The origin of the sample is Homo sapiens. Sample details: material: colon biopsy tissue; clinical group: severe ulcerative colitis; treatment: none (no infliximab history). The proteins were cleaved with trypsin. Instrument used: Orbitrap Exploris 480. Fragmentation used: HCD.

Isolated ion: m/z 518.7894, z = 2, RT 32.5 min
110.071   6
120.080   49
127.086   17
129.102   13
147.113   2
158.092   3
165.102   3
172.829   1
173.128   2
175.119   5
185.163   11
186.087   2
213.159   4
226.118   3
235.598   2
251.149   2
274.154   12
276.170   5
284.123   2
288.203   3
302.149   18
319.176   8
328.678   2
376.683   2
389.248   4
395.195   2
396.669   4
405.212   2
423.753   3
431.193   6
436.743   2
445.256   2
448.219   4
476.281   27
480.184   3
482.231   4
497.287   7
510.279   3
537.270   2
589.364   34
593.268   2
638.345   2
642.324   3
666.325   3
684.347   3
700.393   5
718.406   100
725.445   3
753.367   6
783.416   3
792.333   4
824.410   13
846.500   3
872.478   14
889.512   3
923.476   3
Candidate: FK(carb)ELSTLR [fairly high]
Modified residues: carbamylation on K2
Formula: C46H77N13O14
Precursor error: -6.8 ppm
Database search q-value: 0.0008
Protein: Spectrin alpha chain, non-erythrocytic 1 (SPTAN1, Q13813)
Position in protein: 29-36
Protein's organism: Homo sapiens
Measured neutral mass: 1035.564 Da
Peak assignments: y6 at 718.406, imm F at 120.080, y5 at 589.364, y4 at 476.281, b2-NH3 at 302.149, y7-NH3 at 872.478, b2 at 319.176, b3-NH3 at 431.193, y6-H2O at 700.393, y1 at 175.119, b3 at 448.219, y3 at 389.248, y7 at 889.512, y2 at 288.203, y1-NH3 at 158.092, p-NH3++ at 510.279, y7-NH3++ at 436.743, y7++ at 445.256